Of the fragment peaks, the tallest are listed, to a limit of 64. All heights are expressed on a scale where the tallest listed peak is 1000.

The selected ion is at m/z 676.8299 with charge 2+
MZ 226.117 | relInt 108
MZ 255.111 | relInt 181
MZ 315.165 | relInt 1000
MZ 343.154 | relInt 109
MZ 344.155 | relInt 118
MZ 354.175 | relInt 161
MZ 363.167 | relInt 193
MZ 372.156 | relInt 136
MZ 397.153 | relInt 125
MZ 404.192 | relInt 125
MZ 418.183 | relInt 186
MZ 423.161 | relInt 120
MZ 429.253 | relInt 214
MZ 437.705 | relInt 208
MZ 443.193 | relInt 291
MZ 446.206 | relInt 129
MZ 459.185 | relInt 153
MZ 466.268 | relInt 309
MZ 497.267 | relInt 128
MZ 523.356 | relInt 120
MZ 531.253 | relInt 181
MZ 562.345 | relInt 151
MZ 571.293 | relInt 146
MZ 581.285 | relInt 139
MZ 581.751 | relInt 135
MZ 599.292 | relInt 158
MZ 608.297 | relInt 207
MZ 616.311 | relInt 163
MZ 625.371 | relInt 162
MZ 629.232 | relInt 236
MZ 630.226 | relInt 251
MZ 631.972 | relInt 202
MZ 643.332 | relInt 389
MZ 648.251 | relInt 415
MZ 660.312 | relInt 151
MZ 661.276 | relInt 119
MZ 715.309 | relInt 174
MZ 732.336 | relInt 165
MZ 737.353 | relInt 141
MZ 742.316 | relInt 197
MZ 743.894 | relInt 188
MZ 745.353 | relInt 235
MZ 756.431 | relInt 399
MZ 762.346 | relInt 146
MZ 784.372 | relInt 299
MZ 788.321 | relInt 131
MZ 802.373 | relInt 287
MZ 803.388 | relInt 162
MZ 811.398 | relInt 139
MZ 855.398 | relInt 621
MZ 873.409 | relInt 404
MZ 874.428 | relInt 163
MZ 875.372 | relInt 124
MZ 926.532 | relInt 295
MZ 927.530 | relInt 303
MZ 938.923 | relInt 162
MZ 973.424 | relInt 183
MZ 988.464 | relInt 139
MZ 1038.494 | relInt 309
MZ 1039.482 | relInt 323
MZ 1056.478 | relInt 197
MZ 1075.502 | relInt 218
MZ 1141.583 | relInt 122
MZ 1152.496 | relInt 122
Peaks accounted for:
y6 608.297
y7 737.353
y10 1038.494
b3 315.165
b6 616.311
b7 745.353
b8 802.373
b9 873.409
b8-H2O 784.372
b9-H2O 855.398
b11-H2O 1056.478
Best hit: NSLLGMEGANSIF [0.60]; alternatively something unlisted [0.40]
Measured neutral mass: 1351.645 Da

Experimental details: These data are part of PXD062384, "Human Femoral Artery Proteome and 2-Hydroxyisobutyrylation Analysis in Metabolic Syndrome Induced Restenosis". Source species: Homo sapiens. Digestion protease: trypsin. Which instrument? timsTOF Pro. Fragment peaks have been charge-reduced to 1+ wherever their charge could be determined.